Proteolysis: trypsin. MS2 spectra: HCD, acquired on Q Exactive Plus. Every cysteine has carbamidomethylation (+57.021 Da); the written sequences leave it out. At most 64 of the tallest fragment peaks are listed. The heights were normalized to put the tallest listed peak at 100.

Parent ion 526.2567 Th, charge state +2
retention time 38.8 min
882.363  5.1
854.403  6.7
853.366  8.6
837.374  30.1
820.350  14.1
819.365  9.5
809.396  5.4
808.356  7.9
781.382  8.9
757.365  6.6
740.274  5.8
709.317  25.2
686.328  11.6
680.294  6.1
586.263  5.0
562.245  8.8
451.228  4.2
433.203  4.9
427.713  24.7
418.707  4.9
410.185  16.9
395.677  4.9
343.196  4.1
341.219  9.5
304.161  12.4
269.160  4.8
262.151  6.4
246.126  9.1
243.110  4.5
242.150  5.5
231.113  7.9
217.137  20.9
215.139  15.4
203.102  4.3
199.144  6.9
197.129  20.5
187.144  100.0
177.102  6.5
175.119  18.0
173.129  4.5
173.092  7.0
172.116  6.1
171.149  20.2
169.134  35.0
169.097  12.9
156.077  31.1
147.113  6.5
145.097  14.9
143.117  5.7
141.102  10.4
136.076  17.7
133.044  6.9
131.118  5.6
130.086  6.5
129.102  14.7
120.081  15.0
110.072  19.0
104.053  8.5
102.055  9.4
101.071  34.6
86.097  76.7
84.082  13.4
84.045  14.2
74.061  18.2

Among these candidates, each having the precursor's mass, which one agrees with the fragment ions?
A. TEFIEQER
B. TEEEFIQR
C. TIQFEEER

C fits best.

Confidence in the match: firm, 99%
Fragment assignments: a1 = 74.061; Imm-E-H2O = 84.045; Imm-L/I = 86.097; Imm-Q = 101.071; Imm-E = 102.055; Imm-F = 120.081; y1 = 175.119; a2 = 187.144; b2-H2O = 197.129; b2 = 215.139; IQ internal = 242.150; y2 = 304.161; b3 = 343.196; y6-H2O++ = 410.185; y3 = 433.203; y4 = 562.245; y5 = 709.317; y6-H2O = 819.365; y6-NH3 = 820.350; y6 = 837.374